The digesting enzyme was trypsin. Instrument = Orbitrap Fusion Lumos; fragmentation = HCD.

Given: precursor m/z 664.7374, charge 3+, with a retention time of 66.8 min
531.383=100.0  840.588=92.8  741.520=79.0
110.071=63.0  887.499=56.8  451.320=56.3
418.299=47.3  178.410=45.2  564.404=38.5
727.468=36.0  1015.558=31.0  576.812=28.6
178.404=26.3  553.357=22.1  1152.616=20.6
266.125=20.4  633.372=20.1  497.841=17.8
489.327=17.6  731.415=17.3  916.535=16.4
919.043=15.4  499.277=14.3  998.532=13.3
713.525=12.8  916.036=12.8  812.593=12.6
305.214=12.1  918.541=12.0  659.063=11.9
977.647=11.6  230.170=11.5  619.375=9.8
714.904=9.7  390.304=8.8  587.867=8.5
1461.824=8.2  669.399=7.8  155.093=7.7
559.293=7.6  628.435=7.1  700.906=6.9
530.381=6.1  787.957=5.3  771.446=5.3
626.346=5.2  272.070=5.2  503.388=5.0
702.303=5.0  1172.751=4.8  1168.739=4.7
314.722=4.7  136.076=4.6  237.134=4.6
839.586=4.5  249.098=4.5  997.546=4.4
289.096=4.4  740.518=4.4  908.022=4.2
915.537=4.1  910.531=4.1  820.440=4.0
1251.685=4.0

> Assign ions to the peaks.
451.320 y1, 564.404 y2, 727.468 y3, 887.499 y4, 1015.558 y5, 1152.616 y6, 576.812 y6^2, 1251.685 y7, 626.346 y7^2, 1461.824 y9, 731.415 y9^2, 787.957 y10^2, 418.299 b1, 531.383 b2, 628.435 b3, 741.520 b4, 840.588 b5, 977.647 b6, 489.327 b6^2, 553.357 b7^2, 633.372 b8^2, 714.904 b9^2, 771.446 b10^2, 998.532 y5-NH3, 390.304 a1, 503.388 a2, 713.525 a4, 812.593 a5, 659.063 prec-NH3^3, 237.134 int. VH, 266.125 int. HQ, 289.096 int. QC[Carbamidomethyl], 110.071 immonium H, 136.076 immonium Y, 305.214 cleaved tag

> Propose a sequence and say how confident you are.
[TMTpro]-LLPLVHQC[Carbamidomethyl]YLK[TMTpro] - 0.99